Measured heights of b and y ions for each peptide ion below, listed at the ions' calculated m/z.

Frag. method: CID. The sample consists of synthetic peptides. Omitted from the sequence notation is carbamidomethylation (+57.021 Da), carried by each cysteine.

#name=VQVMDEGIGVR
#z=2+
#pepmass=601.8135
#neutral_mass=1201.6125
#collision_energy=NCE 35
M/Z,Height %,label
175.119,2,y1
228.134,37,b2
251.161,1,y5^2+
274.187,3,y2
327.203,21,b3
331.209,19,y3
373.196,1,y7^2+
438.716,1,y8^2+
444.293,3,y4
458.243,5,b4
488.250,2,y9^2+
501.314,12,y5
552.279,9,y10^2+
573.270,6,b5
630.357,9,y6
702.313,4,b6
745.384,22,y7
759.334,2,b7
872.418,12,b8
876.424,56,y8
929.440,2,b9
975.493,100,y9
1028.508,7,b10
1103.551,1,y10

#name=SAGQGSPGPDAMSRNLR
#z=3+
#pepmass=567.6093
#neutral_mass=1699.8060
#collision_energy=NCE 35
M/Z,Height %,label
159.076,1,b2
175.119,1,y1
216.098,2,b3
288.203,1,y2
323.193,1,y5^2+
344.156,12,b4
401.178,4,b5
402.246,2,y3
424.232,5,y7^2+
481.745,2,y8^2+
488.210,16,b6
530.272,9,y9^2+
558.347,39,y4
558.783,39,y10^2+
585.263,1,b7
607.309,100,y11^2+
642.284,2,b8
650.825,21,y12^2+
679.336,64,y13^2+
707.312,2,b15^2+
739.337,1,b9
743.365,13,y14^2+
763.854,10,b16^2+
771.876,47,y15^2+
776.420,1,y6
807.394,1,y16^2+
847.457,1,y7
854.364,1,b10
925.401,1,b11
962.484,1,y8
1056.442,1,b12
1059.536,1,y9
1116.558,1,y10
1357.664,1,y13

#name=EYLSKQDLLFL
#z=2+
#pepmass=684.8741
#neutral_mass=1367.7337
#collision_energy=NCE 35
M/Z,Height %,label
279.170,93,y2
293.113,11,b2
311.166,1,b5^2+
375.195,1,b6^2+
392.254,17,y3
406.197,6,b3
482.279,2,y8^2+
489.251,1,b8^2+
493.229,3,b4
505.338,6,y4
538.821,8,y9^2+
545.793,13,b9^2+
619.327,81,b10^2+
620.353,37,y10^2+
620.365,37,y5
621.324,12,b5
748.424,3,y6
749.383,3,b6
864.410,8,b7
876.519,15,y7
963.551,35,y8
977.494,27,b8
1076.635,19,y9
1090.578,100,b9
1237.646,3,b10

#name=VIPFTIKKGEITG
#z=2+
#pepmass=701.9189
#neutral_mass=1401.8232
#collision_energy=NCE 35
M/Z,Height %,label
213.160,1,b2
290.171,1,y3
310.213,1,b3
400.257,1,b7^2+
419.214,1,y4
423.258,2,y8^2+
457.281,1,b4
473.782,1,y9^2+
476.235,1,y5
547.316,1,y10^2+
557.337,1,b10^2+
558.329,6,b5
595.843,100,y11^2+
604.330,1,y6
652.385,2,y12^2+
664.403,1,b12^2+
671.413,1,b6
732.425,2,y7
799.508,1,b7
845.509,1,y8
927.603,1,b8
946.557,3,y9
984.624,1,b9
1093.625,1,y10
1113.667,1,b10
1190.678,5,y11
1226.751,1,b11

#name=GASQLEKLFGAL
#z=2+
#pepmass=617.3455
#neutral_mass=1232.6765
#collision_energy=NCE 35
M/Z,Height %,label
203.139,5,y2
216.098,2,b3
260.160,14,y3
344.156,2,b4
389.229,3,y7^2+
407.229,19,y4
414.235,1,b8^2+
445.771,1,y8^2+
457.241,13,b5
487.769,5,b9^2+
509.800,3,y9^2+
516.280,8,b10^2+
520.313,9,y5
551.798,100,b11^2+
553.316,15,y10^2+
586.283,17,b6
588.835,1,y11^2+
648.408,13,y6
714.378,7,b7
777.451,26,y7
827.462,30,b8
890.535,14,y8
974.531,69,b9
1018.593,1,y9
1031.552,11,b10
1102.589,7,b11
1105.625,1,y10

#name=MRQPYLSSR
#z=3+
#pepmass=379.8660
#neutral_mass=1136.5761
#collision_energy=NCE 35
M/Z,Height %,label
131.579,1,y2^2+
175.095,3,y3^2+
175.119,3,y1
208.607,1,b3^2+
231.637,11,y4^2+
257.134,10,b4^2+
262.151,7,y2
288.149,3,b2
313.169,1,y5^2+
338.665,66,b5^2+
349.183,92,y3
361.695,7,y6^2+
395.207,77,b6^2+
416.207,13,b3
425.725,1,y7^2+
438.723,7,b7^2+
462.267,100,y4
482.239,8,b8^2+
503.775,18,y8^2+
513.260,2,b4
625.330,3,y5
676.324,13,b5
722.383,1,y6
789.408,1,b6
850.442,1,y7

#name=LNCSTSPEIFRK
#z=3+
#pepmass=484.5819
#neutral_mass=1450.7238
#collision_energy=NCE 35
M/Z,Height %,label
147.113,1,y1
152.111,1,y2^2+
228.134,17,b2
282.187,4,y4^2+
303.214,1,y2
346.708,1,y5^2+
388.165,8,b3
395.235,13,y6^2+
438.751,8,y7^2+
450.282,5,y3
475.197,18,b4
489.274,5,y8^2+
532.790,35,y9^2+
563.366,4,y4
576.245,1,b5
612.806,100,y10^2+
653.316,2,b11^2+
663.277,1,b6
669.827,56,y11^2+
692.409,1,y5
760.329,1,b7
789.462,2,y6
876.494,1,y7
889.372,1,b8
977.541,1,y8
1002.456,1,b9
1064.573,1,y9
1149.525,1,b10